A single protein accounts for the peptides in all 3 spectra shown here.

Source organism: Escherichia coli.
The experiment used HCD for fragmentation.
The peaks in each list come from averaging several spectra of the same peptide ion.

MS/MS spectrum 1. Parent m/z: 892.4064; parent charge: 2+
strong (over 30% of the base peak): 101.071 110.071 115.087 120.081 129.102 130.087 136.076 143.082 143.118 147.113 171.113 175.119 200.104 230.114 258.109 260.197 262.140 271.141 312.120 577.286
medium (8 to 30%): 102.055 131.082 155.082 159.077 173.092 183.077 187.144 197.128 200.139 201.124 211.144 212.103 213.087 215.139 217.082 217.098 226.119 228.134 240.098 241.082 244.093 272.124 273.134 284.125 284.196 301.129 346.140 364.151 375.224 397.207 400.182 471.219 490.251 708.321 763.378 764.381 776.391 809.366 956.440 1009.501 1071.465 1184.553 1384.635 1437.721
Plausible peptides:
#1 AAQEAEIDFTMSDIDK - very strong, 99%
Marked peaks:
* 147.11 = y1
* 262.14 = y2
* 375.22 = y3
* 490.25 = y4
* 577.29 = y5
* 708.32 = y6
* 809.37 = y7
* 956.44 = y8
* 1071.47 = y9
* 1184.55 = y10
* 1384.64 = y12
* 143.08 = b2
* 271.14 = b3
* 400.18 = b4
* 471.22 = b5
* 129.10 = y1-H2O
* 130.09 = y1-NH3
* 115.09 = a2
* 346.14 = internal DFT-H2O
* 364.15 = internal DFT
* 101.07 = immonium Q
* 102.06 = immonium E
* 120.08 = immonium F

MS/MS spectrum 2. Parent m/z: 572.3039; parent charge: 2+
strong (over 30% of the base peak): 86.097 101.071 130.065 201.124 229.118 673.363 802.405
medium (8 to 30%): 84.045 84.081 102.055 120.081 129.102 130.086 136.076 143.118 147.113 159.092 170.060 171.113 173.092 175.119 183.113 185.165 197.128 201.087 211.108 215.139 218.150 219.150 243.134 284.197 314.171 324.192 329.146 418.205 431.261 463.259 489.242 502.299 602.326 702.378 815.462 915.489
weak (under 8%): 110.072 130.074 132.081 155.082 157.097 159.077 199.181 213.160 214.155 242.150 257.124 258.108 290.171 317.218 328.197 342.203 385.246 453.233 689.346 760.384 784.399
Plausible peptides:
#1 AEQIEAAGGVAK - very strong, 99%
Marked peaks:
* 147.11 = y1
* 218.15 = y2
* 317.22 = y3
* 431.26 = y5
* 502.30 = y6
* 702.38 = y8
* 815.46 = y9
* 201.09 = b2
* 329.15 = b3
* 129.10 = y1-H2O
* 130.09 = y1-NH3
* 201.12 = y2-NH3
* 463.26 = y10-H2O^2+
* 173.09 = a2
* 257.12 = internal AAGG
* 314.17 = internal IEA
* 84.05 = immonium E-H2O
* 84.08 = immonium K-NH3
* 86.10 = immonium L/I
* 101.07 = immonium Q
* 102.06 = immonium E
Probably mixed in: EVLEALANER, charge 2, m/z 572.30; its peaks: y1 175.12, b2 229.12, b3 342.20, y3 418.21, y4 489.24, y5 602.33, y6 673.36, y7 802.41, y8 915.49

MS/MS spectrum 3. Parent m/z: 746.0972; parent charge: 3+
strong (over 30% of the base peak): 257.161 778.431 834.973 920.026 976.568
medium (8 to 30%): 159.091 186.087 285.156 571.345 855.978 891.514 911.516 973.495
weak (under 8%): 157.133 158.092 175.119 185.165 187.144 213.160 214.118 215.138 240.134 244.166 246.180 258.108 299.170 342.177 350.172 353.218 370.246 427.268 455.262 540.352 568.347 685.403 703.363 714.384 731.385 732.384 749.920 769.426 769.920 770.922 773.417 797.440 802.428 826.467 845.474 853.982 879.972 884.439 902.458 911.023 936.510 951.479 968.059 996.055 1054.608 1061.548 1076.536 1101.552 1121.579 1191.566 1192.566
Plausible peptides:
#1 AGGVIGILGELDRAGLLNRDVK - very strong, 99%
Marked peaks:
* 246.18 = y2
* 571.35 = y10^2+
* 685.40 = y12^2+
* 749.92 = y13^2+
* 778.43 = y14^2+
* 834.97 = y15^2+
* 891.51 = y16^2+
* 920.03 = y17^2+
* 976.57 = y18^2+
* 1054.61 = y20^2+
* 186.09 = b3
* 285.16 = b4
* 455.26 = b6
* 568.35 = b7
* 996.06 = b20^2+
* 769.43 = y14-H2O^2+
* 769.92 = y14-NH3^2+
* 826.47 = y15-NH3^2+
* 911.02 = y17-H2O^2+
* 911.52 = y17-NH3^2+
* 968.06 = y18-NH3^2+
* 158.09 = a3
* 257.16 = a4
* 427.27 = a6
* 540.35 = a7
* 185.17 = internal VI-CO
* 213.16 = internal VI
* 214.12 = internal GGV

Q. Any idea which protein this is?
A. Dihydroxy-acid dehydratase (ilvD, P05791).

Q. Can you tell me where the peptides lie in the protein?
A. AEQIEAAGGVAK (61-72), AAQEAEIDFTMSDIDK (288-303), AGGVIGILGELDRAGLLNRDVK (329-350).

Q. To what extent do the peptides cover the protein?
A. They account for 50 of the protein's 616 residues (8%).